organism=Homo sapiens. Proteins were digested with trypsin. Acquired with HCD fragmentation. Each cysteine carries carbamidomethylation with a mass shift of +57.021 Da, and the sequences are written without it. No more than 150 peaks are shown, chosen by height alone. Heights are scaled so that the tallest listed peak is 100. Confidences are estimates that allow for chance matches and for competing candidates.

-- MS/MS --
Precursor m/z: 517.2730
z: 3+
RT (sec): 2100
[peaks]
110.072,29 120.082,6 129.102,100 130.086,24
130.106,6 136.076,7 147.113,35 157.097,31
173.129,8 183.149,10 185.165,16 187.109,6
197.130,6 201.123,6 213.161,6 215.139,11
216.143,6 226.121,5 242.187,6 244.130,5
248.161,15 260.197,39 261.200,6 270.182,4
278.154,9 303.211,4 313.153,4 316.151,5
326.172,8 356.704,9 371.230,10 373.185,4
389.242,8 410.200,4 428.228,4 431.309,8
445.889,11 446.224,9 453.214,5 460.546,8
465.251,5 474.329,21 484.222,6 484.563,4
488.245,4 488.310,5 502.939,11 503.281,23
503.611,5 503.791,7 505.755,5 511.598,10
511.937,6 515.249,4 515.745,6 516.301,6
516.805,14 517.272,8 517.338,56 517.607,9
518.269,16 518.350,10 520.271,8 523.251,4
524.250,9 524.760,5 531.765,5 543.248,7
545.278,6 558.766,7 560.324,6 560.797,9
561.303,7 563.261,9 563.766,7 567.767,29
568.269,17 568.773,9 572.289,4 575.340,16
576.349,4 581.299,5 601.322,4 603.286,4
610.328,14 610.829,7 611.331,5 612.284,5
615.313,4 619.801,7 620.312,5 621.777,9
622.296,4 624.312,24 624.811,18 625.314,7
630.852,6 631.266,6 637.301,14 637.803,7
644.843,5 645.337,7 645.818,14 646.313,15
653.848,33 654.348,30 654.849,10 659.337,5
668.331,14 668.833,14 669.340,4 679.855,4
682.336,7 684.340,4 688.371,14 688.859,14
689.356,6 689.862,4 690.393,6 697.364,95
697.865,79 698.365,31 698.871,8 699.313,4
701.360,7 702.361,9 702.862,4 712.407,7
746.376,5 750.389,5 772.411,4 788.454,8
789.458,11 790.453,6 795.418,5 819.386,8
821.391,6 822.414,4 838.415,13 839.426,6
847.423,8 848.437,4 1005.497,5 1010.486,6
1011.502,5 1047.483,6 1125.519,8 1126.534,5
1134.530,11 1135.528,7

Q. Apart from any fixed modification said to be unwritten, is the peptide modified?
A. Yes. Present: carbamylation on the N-terminus.

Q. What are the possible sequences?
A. {"(carb)-LSSVDRHHSVEIK": "99%"}

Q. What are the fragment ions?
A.
  129.102 a1
  697.364 y12++
  697.865 y12++ 13C
  260.197 y2
  147.113 y1
  653.848 y11++
  157.097 b1
  698.365 y12++ 13C2
  654.348 y11++ 13C
  110.072 immonium H
  130.086 y1-NH3
  503.281 y8++
  575.340 y5
  646.313 b11++ 13C
  637.301 b11-NH3++
  645.818 b11++
  688.371 y12-H2O++
  610.328 y10++
  688.859 y12-NH3++
  838.415 b7
  654.849 y11++ 13C2
  371.230 y3-H2O
  511.598 p-NH3+++
  702.361 b12++
  356.704 y6++
  560.797 y9++
  517.607 p+++ 13C
  389.242 y3
  698.871 y12++ 13C3
  517.272 p+++
  610.829 y10++ 13C
  701.360 b6
  712.407 y6
  637.803 b11-NH3++ 13C
  645.337 y11-NH3++
  561.303 y9++ 13C
  821.391 b7-NH3
  130.106 a1 13C
  261.200 y2 13C
  689.356 y12-NH3++ 13C
  511.937 p-NH3+++ 13C
  242.187 y2-H2O
  187.109 internal SV
  839.426 b7 13C
  453.214 internal HSVE
  316.151 internal SVE
  488.310 y4
  644.843 y11-H2O++
  581.299 b10++
  226.121 b2-H2O
  244.130 b2
  531.765 b9++
  611.331 y10++ 13C2
  702.862 b12++ 13C
  313.153 b3-H2O
  601.322 y10-H2O++
  689.862 y12-NH3++ 13C2
  684.340 b6-NH3
  488.245 b8++
  572.289 b10-H2O++
  523.251 b9-NH3++